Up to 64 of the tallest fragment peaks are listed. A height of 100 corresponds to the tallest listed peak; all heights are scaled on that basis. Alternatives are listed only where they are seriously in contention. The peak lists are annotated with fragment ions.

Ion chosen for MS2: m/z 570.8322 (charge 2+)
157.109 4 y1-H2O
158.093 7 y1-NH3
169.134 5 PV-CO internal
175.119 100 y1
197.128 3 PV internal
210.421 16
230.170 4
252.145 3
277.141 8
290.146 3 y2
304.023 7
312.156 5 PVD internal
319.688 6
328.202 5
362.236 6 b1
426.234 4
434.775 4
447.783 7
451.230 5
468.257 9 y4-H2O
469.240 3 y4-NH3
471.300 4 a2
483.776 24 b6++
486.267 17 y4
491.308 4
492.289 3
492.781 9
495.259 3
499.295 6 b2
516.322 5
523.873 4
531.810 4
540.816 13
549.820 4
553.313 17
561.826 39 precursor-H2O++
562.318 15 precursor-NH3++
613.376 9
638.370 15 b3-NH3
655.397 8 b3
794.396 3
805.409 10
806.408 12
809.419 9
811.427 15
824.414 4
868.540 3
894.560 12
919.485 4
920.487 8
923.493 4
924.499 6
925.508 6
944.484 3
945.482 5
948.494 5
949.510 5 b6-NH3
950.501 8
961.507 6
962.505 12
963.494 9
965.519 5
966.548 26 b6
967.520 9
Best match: (+304.21)-GHRPVDR
Confidence in the match: good
Modifications: a TMTpro tag on the N-terminus
Calculated monoisotopic mass: 1139.6484 Da
Precursor mass error: +1.2 ppm
Matched intensity: 50%
Backbone bonds with an ion: 5 of 6
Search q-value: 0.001
Protein: Fibrinogen beta chain (Fgb, P14480)
Location: 33-39
Organism: Rattus norvegicus
Precursor neutral mass: 1139.650 Da
Order not shown by the fragments: P4-V5

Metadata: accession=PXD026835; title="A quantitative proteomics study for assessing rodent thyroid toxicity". Source organism: Rattus norvegicus. Male Wistar rats were fed the direct thyroid toxicant propylthiouracil or the indirect toxicant phenytoin at two doses for 2 or 4 weeks, or 4 weeks plus 2 weeks recovery, with vehicle-diet controls, to study thyroid toxicity by multi-omics. Liver and thyroid proteomes were measured in TMTpro 16-plex mixes, each combining treatment groups, controls and a pooled reference. The runs here are the two fractions of one liver TMT mix. Sample details: strain: Wistar (RjHan:WI), male; material: liver; fraction: 2. Proteolytic enzyme: trypsin. Mass spectrometer: Q Exactive HF. Fragmentation method: HCD.